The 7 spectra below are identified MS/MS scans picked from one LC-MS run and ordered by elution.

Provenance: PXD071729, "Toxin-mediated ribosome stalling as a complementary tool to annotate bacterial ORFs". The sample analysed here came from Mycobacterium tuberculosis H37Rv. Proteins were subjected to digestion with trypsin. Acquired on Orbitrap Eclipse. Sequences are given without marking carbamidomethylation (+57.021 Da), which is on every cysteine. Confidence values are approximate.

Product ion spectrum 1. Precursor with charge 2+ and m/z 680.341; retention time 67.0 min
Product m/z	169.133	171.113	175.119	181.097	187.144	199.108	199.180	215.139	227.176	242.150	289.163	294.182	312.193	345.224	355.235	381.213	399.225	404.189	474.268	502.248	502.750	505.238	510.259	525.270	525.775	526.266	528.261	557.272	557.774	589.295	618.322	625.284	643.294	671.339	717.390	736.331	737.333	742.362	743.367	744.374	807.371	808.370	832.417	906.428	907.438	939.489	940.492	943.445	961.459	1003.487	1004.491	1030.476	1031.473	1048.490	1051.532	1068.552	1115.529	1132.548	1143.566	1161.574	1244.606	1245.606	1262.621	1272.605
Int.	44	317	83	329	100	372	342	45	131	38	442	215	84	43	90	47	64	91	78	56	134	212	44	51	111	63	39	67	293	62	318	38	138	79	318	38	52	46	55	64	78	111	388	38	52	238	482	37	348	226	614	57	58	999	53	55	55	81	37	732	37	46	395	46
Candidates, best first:
1) PTLSEDVLTDNR [high, 90%]
Theoretical neutral mass: 1358.6678 Da
Measured neutral mass: 1358.667 Da
What each peak is:
y1	175.119
y2	289.163
y3	404.189
y4	505.238
y5	618.322
y6	717.390
y7	832.417
y8	961.459
y9	1048.490
y10	1161.574
y11	1262.621
b2	199.108
b3	312.193
b4	399.225
b5	528.261
b6	643.294
b7	742.362
y8-H2O	943.445
y9-H2O	1030.476
y9-NH3	1031.473
y10-H2O	1143.566
y11-H2O	1244.606
y11-NH3	1245.606
b2-H2O	181.097
b3-H2O	294.182
b4-H2O	381.213
b5-H2O	510.259
b6-H2O	625.284
a2	171.113
precursor-H2O++	671.339
int. TL-CO	187.144
int. TL	215.139
Another precursor seems to contribute: LIQPVAM[Oxidation]DEGLR/2 at m/z 679.36, with b2 227.176, y3 345.224, b3 355.235, y4 474.268, y5 589.295, y6 736.331, y7 807.371, y9 1003.487

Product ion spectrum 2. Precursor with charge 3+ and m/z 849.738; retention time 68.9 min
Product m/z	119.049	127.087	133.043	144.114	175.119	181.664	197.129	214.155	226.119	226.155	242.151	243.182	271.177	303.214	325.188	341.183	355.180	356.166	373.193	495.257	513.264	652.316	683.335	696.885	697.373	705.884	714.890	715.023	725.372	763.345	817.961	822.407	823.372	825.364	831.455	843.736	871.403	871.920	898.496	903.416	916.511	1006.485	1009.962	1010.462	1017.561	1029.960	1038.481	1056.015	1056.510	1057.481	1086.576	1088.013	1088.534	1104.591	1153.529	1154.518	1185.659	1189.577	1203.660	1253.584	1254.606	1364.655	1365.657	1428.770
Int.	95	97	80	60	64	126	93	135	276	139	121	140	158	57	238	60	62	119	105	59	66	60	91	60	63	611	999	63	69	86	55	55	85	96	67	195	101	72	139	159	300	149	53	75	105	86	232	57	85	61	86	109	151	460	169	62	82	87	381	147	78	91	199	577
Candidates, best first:
1) QLMVGNVGVGSDHPVSVQSM[Oxidation]CTTK [high, 90%]
Theoretical neutral mass: 2546.1927 Da
Measured neutral mass: 2546.192 Da
What each peak is:
y9	1057.481
y11	1253.584
y15++	825.364
y17++	903.416
y19++	1009.962
y20++	1038.481
y21++	1088.013
y22++	1153.529
b2	242.151
b3	373.193
b9	898.496
y20-CH4SO++	1006.485
y20-NH3++	1029.960
y21-CH4SO++	1056.015
b3-H2O	355.180
b3-NH3	356.166
b7-NH3	725.372
a2	214.155
precursor-H2O+++	843.736
imm(C(cam))	133.043
y19++ M+1	1010.462
y21-CH4SO++ M+1	1056.510

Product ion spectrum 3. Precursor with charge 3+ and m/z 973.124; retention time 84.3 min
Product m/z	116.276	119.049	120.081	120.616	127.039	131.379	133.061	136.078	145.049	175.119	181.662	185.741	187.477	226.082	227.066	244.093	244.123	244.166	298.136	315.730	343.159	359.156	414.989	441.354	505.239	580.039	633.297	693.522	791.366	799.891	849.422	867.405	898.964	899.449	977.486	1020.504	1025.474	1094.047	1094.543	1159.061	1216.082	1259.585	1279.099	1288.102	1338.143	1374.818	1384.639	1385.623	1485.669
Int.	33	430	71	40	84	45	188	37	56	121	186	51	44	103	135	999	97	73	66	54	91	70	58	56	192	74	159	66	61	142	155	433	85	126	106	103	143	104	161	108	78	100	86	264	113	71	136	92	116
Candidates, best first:
1) DQVGSDEFSGVVVLTGSNTGTPHQGSADR [very high, 99%]
Theoretical neutral mass: 2916.3486 Da
Measured neutral mass: 2916.350 Da
What each peak is:
y1	175.119
y5	505.239
y6	633.297
y8	867.405
y10	1025.474
y14	1384.639
y15	1485.669
y16++	799.891
y17++	849.422
y18++	898.964
y21++	1020.504
y22++	1094.047
y24++	1216.082
y25++	1259.585
y26++	1288.102
b2	244.093
b3	343.159
b26++	1279.099
y16-NH3++	791.366
b2-H2O	226.082
b2-NH3	227.066
int. VGSD	359.156
imm(F)	120.081
y22++ M+1	1094.543

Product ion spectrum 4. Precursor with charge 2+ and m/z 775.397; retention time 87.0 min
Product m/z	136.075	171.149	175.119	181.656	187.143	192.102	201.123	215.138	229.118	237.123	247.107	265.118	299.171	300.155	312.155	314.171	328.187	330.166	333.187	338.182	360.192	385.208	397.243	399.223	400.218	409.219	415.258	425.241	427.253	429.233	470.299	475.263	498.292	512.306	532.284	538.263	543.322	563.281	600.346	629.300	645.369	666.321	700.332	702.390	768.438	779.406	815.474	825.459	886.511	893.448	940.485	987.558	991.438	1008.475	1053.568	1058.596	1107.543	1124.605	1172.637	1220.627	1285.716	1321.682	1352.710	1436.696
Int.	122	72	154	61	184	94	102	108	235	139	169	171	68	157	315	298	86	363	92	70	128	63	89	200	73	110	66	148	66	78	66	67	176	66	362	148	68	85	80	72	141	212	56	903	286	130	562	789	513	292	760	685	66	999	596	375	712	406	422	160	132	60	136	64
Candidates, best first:
1) IDTLVDNLQEAYR [very high, 99%]
Theoretical neutral mass: 1548.7784 Da
Measured neutral mass: 1548.779 Da
What each peak is:
y1	175.119
y2	338.182
y3	409.219
y4	538.263
y5	666.321
y6	779.406
y7	893.448
y8	1008.475
y9	1107.543
y10	1220.627
y11	1321.682
y12	1436.696
b2	229.118
b3	330.166
b3-H2O	312.155
b4-H2O	425.241
a2	201.123
int. LVD	328.187
int. DTLV	429.233
imm(Y)	136.075
Another precursor seems to contribute: YTLNATALGLGGAATR/2 at m/z 775.42, with b2 265.118, y5 475.263, y6 532.284, b5 563.281, y7 645.369, y8 702.390, y9 815.474, y10 886.511, y11 987.558, y12 1058.596, y13 1172.637, y14 1285.716

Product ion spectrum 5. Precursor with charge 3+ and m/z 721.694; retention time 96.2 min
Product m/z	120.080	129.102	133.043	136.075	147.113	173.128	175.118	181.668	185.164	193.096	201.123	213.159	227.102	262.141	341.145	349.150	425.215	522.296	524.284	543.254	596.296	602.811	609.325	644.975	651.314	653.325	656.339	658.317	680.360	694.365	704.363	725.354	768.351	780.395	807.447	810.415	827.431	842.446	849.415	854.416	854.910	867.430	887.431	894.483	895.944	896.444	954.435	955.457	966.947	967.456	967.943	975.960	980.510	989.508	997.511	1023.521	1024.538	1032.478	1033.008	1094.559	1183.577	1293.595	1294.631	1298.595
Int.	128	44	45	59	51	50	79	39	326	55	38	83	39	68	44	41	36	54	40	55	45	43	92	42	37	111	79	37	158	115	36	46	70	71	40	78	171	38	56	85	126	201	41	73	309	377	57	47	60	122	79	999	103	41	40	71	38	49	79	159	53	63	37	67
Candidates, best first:
1) VICGNGLRPEIWDEFTTR [very high, 99%]
Theoretical neutral mass: 2162.0579 Da
Measured neutral mass: 2162.060 Da
What each peak is:
y1	175.118
y4	524.284
y5	653.325
y6	768.351
y7	954.435
y10	1293.595
y11++	725.354
y13++	810.415
y14++	867.430
y15++	895.944
y16++	975.960
b2	213.159
y15-NH3++	887.431
y16-H2O++	966.947
y16-NH3++	967.456
a2	185.164
int. PE	227.102
imm(F)	120.080
imm(C(cam))	133.043
y15++ M+1	896.444

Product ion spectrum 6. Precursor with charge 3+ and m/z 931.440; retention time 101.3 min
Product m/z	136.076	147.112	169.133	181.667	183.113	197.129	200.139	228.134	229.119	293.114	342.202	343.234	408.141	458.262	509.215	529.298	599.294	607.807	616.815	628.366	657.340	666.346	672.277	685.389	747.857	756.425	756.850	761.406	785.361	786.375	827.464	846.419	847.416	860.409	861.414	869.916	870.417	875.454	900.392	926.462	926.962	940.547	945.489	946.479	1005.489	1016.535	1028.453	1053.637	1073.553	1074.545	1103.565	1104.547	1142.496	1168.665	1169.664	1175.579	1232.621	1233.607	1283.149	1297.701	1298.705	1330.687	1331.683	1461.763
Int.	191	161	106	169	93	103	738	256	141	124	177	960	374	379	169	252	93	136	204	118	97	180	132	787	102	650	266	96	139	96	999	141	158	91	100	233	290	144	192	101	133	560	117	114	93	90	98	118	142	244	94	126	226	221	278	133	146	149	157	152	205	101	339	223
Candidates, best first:
1) LDLAPVLHEPESAFMNQDLYCSSR [high, 90%]
Theoretical neutral mass: 2791.2946 Da
Measured neutral mass: 2791.298 Da
What each peak is:
y4	509.215
y5	672.277
y6	785.361
y7	900.392
y8	1028.453
y9	1142.496
b2	229.119
b3	342.202
imm(Y)	136.076
Another precursor seems to contribute: NLPAGHGLNAQTGVYEDLLAAGVADPVK/3 at m/z 930.82, with y1 147.112, b2 228.134, y3 343.234, y4 458.262, y5 529.298, y6 628.366, y7 685.389, y8 756.425, y9 827.464, y10 940.547, b10 945.489, y11 1053.637, b11 1073.553, y12 1168.665, y13 1297.701, b14 1330.687

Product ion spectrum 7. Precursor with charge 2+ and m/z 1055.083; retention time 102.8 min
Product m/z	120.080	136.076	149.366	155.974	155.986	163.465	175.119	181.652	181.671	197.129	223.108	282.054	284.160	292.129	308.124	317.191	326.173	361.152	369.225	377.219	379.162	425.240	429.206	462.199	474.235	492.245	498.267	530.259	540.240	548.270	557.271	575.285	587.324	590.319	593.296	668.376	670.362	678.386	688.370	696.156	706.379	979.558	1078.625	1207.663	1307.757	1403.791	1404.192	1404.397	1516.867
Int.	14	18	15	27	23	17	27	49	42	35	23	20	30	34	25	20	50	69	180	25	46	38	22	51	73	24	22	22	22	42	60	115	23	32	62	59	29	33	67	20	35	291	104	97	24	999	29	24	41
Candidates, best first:
1) LTSYGALPVEVPTIAVEPPR [high, 90%]
Theoretical neutral mass: 2108.1518 Da
Measured neutral mass: 2108.151 Da
What each peak is:
y1	175.119
y3	369.225
y4	498.267
y6	668.376
y9	979.558
y10	1078.625
y11	1207.663
y13	1403.791
y14	1516.867
b6	593.296
b7	706.379
b2-H2O	197.129
b3-H2O	284.160
b6-H2O	575.285
b7-H2O	688.370
a7	678.386
int. YGA	292.129
int. SYG	308.124
int. PVE	326.173
int. SYGA	379.162
int. PVEV	425.240
imm(Y)	136.076